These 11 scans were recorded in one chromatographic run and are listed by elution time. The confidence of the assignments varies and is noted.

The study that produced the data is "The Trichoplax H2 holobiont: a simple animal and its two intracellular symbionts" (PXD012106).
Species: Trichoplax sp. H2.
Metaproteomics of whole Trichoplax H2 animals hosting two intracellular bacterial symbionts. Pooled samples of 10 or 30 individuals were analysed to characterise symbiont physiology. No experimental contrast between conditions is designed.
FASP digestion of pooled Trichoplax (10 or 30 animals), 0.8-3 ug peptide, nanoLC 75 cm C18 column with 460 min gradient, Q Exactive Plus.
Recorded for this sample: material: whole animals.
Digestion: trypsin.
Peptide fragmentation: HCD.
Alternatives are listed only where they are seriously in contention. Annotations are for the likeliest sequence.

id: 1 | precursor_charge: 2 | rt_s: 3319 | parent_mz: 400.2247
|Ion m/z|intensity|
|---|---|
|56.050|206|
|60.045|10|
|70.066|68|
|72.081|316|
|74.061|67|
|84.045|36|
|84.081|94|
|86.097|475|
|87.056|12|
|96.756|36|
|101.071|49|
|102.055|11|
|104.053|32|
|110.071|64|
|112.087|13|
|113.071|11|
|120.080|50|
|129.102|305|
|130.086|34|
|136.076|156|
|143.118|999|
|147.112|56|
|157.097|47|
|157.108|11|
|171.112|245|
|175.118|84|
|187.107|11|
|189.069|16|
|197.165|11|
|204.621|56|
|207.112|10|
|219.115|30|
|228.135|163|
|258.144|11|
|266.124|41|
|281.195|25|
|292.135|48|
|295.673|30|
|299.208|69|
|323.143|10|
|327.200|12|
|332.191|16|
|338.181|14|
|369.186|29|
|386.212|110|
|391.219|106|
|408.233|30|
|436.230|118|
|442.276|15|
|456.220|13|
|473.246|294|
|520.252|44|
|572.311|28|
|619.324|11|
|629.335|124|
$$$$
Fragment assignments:
- 175.12: y1+ +R
- 386.21: y3+ +PN
- 473.25: y4+ +S
- 572.31: y5+ +V
- 629.34: y6+ +G
- 171.11: b2+ +GL
- 228.14: b3+ +G
- 327.20: b4+ +V
- 157.11: y1-H2O+
- 369.19: y3-NH3+
- 456.22: y4-NH3+
- 143.12: a2+
- 299.21: a4+
- 391.22: p-H2O++
- 129.10: int GV-CO
- 157.10: int GV
- 187.11: int VS
- 60.05: imm S
- 70.07: imm P
- 72.08: imm V
- 86.10: imm L/I
- 87.06: imm N
- 112.09: imm R-NH3
Assignment: GLGVSPNR - 99%
Matched intensity: 71%

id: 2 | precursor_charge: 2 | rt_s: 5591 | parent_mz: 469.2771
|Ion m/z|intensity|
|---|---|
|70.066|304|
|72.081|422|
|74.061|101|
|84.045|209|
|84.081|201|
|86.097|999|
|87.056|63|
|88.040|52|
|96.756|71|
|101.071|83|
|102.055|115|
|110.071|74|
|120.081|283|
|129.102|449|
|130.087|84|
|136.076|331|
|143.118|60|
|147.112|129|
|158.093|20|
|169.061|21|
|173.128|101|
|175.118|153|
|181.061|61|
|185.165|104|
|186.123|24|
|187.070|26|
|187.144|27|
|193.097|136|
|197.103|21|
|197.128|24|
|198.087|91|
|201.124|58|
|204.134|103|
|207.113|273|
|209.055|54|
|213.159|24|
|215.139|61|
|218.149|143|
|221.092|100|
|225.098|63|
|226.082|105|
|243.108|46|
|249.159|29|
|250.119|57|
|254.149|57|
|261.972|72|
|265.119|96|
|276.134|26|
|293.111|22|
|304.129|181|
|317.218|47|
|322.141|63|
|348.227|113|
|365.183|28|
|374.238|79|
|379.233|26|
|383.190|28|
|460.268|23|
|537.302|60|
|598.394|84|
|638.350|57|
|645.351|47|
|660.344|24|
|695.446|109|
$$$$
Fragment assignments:
- 147.11: y1+ +K
- 204.13: y2+ +G
- 317.22: y3+ +L
- 598.39: y6+ +PAL
- 695.45: y7+ +P
- 348.23: y7++
- 243.11: b2+ +QN
- 129.10: y1-H2O+
- 130.09: y1-NH3+
- 186.12: y2-H2O+
- 225.10: b2-H2O+
- 226.08: b2-NH3+
- 101.07: a1+
- 460.27: p-H2O++
- 379.23: int PPAL
- 70.07: imm P
- 84.05: imm Q-NH3
- 84.08: imm K-NH3
- 86.10: imm L/I
- 87.06: imm N
Assignment: QNPPALLGK - 99%
Matched intensity: 45%

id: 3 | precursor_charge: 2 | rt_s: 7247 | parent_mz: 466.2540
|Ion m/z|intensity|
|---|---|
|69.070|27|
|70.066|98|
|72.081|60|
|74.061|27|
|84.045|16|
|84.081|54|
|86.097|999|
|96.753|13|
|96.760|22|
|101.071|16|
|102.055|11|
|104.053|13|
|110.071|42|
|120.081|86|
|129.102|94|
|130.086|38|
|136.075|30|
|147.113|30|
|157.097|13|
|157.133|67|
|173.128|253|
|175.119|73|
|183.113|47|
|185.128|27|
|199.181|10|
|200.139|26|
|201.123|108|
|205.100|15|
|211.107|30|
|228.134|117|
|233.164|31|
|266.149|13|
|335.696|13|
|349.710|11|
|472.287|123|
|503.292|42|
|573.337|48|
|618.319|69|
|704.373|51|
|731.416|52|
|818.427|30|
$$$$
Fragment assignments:
- 175.12: y1+ +R
- 472.29: y4+ +PSL
- 573.34: y5+ +T
- 704.37: y6+ +M
- 818.43: y7+ +N
- 228.13: b2+ +LN
- 211.11: b2-NH3+
- 200.14: a2+
- 173.13: int SL-CO
- 183.11: int SL-H2O
- 201.12: int SL
- 70.07: imm P
- 74.06: imm T
- 86.10: imm L/I
- 104.05: imm M
Assignment: LNMTPSLR - 99%
Matched intensity: 69%

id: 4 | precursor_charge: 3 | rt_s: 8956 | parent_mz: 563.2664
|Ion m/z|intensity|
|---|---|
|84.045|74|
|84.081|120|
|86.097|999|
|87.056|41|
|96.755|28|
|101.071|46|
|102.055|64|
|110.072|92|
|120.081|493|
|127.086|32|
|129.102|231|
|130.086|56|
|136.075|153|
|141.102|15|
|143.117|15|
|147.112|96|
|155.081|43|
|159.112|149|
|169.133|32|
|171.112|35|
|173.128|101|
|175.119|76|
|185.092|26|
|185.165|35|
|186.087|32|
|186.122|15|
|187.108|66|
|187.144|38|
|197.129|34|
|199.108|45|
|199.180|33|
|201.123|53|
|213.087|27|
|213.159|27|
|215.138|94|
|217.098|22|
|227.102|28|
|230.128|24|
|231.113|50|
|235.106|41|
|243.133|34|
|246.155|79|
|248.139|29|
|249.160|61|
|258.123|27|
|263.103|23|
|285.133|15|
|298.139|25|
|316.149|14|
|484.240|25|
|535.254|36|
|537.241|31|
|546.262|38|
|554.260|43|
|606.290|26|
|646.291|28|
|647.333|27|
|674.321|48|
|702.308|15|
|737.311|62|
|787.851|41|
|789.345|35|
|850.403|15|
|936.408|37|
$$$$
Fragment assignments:
- 175.12: y1+ +R
- 246.16: y2+ +A
- 546.26: y5+ +GNE
- 674.32: y6+ +Q
- 789.35: y7+ +D
- 936.41: y8+ +F
- 537.24: y9++ +H
- 646.29: y11++ +AF
- 787.85: y14++ +GPE
- 171.11: b2+ +IG
- 702.31: y12-NH3++
- 143.12: a2+
- 127.09: int GP-CO
- 155.08: int GP
- 186.09: int QG
- 199.11: int PE-CO
- 227.10: int PE
- 235.11: int FD-CO
- 263.10: int FD
- 285.13: int FH
- 298.14: int PEA
- 84.05: imm E-H2O
- 86.10: imm L/I
- 87.06: imm N
- 101.07: imm Q
- 102.06: imm E
- 110.07: imm H
- 120.08: imm F
Assignment: IGPEAFHFDQGNEAR - 99%
Matched intensity: 57%

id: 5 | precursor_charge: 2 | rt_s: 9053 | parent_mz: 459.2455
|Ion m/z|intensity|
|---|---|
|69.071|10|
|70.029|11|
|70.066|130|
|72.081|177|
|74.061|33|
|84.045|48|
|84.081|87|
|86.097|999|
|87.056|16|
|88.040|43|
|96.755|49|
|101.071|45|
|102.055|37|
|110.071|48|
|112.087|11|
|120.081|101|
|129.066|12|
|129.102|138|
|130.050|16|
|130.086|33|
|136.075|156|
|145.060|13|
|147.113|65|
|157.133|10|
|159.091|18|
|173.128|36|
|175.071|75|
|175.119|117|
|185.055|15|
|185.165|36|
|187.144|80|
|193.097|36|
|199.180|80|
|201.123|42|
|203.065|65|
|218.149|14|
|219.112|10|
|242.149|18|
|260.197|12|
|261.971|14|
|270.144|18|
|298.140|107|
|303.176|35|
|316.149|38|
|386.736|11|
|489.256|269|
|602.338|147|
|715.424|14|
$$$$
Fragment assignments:
- 175.12: y1+ +R
- 303.18: y2+ +Q
- 489.26: y3+ +W
- 602.34: y4+ +I
- 715.42: y5+ +L
- 203.07: b2+ +DS
- 316.15: b3+ +L
- 185.06: b2-H2O+
- 298.14: b3-H2O+
- 88.04: a1+
- 175.07: a2+
- 173.13: int SL-CO
- 201.12: int SL
- 84.05: imm Q-NH3
- 86.10: imm L/I
- 101.07: imm Q
- 112.09: imm R-NH3
- 159.09: imm W
Assignment: DSLIWQR - 50% / DSLLWQR - 50%
I/L variants: identical fragment masses.

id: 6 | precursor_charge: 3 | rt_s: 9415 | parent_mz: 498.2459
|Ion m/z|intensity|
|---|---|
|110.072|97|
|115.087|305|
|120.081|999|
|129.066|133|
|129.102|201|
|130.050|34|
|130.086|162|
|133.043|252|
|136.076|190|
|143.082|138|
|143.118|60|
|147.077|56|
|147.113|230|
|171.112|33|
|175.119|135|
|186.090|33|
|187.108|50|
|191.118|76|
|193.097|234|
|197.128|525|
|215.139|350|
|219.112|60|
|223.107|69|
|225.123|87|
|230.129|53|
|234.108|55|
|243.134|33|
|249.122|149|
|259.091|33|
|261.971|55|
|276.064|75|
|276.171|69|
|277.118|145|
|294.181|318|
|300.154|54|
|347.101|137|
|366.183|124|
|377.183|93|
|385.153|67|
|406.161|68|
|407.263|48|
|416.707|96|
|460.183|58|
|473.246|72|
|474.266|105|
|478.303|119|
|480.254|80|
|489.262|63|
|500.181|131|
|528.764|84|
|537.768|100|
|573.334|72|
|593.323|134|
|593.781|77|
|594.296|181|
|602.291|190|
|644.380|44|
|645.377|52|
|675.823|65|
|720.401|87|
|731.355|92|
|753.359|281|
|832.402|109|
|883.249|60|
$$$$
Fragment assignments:
- 175.12: y1+ +R
- 480.25: y4+ +TFG
- 594.30: y5+ +N
- 731.36: y6+ +H
- 366.18: y6++
- 832.40: y7+ +T
- 416.71: y7++
- 473.25: y8++ +L
- 537.77: y9++ +E
- 602.29: y10++ +E
- 675.82: y11++ +F
- 143.08: b2+ +AA
- 528.76: y9-H2O++
- 593.78: y10-NH3++
- 115.09: a2+
- 406.16: int FEE
- 110.07: imm H
- 120.08: imm F
Assignment: AAFEELTHNTFGR - 99%
Matched intensity: 36%

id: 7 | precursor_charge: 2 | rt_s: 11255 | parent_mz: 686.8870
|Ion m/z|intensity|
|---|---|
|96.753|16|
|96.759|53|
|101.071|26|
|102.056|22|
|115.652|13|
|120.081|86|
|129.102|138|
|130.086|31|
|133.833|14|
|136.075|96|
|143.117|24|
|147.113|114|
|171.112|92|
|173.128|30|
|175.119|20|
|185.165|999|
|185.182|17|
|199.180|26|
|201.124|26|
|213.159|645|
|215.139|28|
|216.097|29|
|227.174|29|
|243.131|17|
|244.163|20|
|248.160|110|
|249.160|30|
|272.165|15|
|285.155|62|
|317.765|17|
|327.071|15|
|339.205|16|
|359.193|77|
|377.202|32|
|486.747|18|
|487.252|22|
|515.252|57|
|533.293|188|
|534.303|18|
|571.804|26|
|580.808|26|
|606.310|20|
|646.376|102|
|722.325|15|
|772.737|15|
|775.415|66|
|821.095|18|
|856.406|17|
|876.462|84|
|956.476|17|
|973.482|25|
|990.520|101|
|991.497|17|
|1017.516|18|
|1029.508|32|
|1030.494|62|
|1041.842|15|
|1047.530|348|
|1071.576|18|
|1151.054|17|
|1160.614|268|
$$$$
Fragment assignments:
- 147.11: y1+ +K
- 248.16: y2+ +T
- 377.20: y3+ +E
- 533.29: y5+ +GV
- 646.38: y6+ +I
- 775.42: y7+ +E
- 876.46: y8+ +T
- 1047.53: y10+ +GN
- 1160.61: y11+ +I
- 580.81: y11++
- 213.16: b2+ +LV
- 129.10: y1-H2O+
- 130.09: y1-NH3+
- 359.19: y3-H2O+
- 973.48: y9-NH3+
- 486.75: y9-H2O++
- 1030.49: y10-NH3+
- 571.80: y11-H2O++
- 185.17: a2+
- 143.12: int IG-CO
- 171.11: int IG
- 215.14: int EI-CO
- 216.10: int NT
- 243.13: int EI
- 285.16: int IGN
- 102.06: imm E
- 487.25: y9-H2O++ M+1
Assignment: LVIGNTEIGVETK - 99%
Matched intensity: 79%

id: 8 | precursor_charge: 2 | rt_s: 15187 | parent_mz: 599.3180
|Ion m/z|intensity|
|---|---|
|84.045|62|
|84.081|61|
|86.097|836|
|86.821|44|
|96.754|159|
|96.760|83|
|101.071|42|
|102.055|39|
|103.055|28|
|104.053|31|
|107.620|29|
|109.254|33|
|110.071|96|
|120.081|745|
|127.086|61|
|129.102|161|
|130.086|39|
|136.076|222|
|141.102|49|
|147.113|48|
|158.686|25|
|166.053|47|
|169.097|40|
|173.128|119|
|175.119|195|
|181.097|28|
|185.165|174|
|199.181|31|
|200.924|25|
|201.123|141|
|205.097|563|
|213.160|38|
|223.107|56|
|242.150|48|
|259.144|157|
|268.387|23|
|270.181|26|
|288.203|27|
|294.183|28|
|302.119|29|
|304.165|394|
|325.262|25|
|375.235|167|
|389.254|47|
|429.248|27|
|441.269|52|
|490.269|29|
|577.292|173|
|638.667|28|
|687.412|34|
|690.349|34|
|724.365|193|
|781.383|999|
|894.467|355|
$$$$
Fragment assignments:
- 175.12: y1+ +R
- 288.20: y2+ +L
- 375.24: y3+ +S
- 577.29: y5+ +SD
- 724.37: y6+ +F
- 781.38: y7+ +G
- 894.47: y8+ +L
- 205.10: b2+ +FG
- 304.17: b3+ +V
- 173.13: int SL-CO
- 185.17: int VL-CO
- 201.12: int SL
- 213.16: int VL
- 270.18: int GVL
- 86.10: imm L/I
- 120.08: imm F
Assignment: FGVLGFSDSLR - 99%
Matched intensity: 71%

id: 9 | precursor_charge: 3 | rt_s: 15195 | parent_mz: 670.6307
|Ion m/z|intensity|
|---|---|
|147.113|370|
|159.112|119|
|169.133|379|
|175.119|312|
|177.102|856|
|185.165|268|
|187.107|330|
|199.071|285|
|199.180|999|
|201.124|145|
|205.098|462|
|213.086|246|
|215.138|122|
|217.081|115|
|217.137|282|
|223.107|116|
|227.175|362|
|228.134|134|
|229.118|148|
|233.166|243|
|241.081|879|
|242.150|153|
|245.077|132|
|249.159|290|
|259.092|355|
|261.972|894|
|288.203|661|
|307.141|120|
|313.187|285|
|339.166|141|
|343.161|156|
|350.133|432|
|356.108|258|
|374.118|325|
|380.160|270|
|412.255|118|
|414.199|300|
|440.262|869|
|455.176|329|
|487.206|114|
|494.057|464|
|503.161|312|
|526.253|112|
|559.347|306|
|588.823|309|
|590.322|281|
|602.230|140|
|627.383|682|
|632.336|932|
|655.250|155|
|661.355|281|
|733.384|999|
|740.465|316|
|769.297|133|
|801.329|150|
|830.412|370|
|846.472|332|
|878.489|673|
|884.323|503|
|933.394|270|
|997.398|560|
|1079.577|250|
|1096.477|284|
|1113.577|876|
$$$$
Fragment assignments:
- 147.11: y1+ +K
- 307.14: y2+ +C(cam)
- 655.25: y6+
- 769.30: y7+ +N
- 884.32: y8+ +D
- 997.40: y9+ +I
- 1096.48: y10+ +V
- 259.09: b2+ +(ac)-SE
- 503.16: b4+ +ED
- 602.23: b5+ +V
- 801.33: b7+ +QA
- 241.08: b2-H2O+
Assignment: (ac)-SEEDVQALVIDNGSGM(ox)C(cam)K - 99%
Matched intensity: 17%

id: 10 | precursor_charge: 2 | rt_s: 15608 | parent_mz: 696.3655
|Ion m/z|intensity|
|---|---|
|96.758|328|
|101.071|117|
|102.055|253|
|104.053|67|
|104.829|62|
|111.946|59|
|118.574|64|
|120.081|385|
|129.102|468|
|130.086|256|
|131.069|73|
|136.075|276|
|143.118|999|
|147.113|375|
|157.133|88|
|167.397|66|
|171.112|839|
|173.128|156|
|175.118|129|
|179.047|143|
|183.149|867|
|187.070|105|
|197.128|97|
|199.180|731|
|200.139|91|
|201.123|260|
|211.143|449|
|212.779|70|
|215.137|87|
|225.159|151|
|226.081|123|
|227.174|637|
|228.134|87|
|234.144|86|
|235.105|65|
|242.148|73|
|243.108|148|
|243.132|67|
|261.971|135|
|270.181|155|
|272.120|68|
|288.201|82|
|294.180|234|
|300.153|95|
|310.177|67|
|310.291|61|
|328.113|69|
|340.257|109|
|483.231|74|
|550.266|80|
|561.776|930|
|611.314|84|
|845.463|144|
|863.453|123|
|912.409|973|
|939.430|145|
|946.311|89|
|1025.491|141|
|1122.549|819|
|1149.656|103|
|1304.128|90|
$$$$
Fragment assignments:
- 147.11: y1+ +K
- 294.18: y2+ +F
- 912.41: y7+
- 1025.49: y8+ +I
- 1122.55: y9+ +P
- 561.78: y9++
- 611.31: y10++ +V
- 171.11: b2+ +GI
- 270.18: b3+ +V
- 129.10: y1-H2O+
- 130.09: y1-NH3+
- 143.12: a2+
- 183.15: int PI-CO
- 197.13: int VP
- 211.14: int PI
- 215.14: int IT
- 243.13: int EL
- 102.06: imm E
- 120.08: imm F
Assignment: GIVPITC(cam)DELFK - 99%
Matched intensity: 59%

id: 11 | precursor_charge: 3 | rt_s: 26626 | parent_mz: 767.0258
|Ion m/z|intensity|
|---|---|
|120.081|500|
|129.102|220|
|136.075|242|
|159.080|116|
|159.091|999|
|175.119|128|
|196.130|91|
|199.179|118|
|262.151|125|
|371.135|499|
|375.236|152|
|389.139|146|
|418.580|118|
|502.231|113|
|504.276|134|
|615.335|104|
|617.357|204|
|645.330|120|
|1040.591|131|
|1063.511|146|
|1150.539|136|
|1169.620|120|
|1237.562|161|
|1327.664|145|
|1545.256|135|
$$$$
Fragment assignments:
- 175.12: y1+ +R
- 262.15: y2+ +S
- 375.24: y3+ +I
- 504.28: y4+ +E
- 617.36: y5+ +L
- 1063.51: y10+
- 1150.54: y11+ +S
- 1237.56: y12+ +S
- 389.14: b3+ +DSW
- 502.23: b4+ +I
- 371.14: b3-H2O+
- 120.08: imm F
- 159.09: imm W
Assignment: DSWIFGAVDASSGGSNMLEISR - 90%
Matched intensity: 67%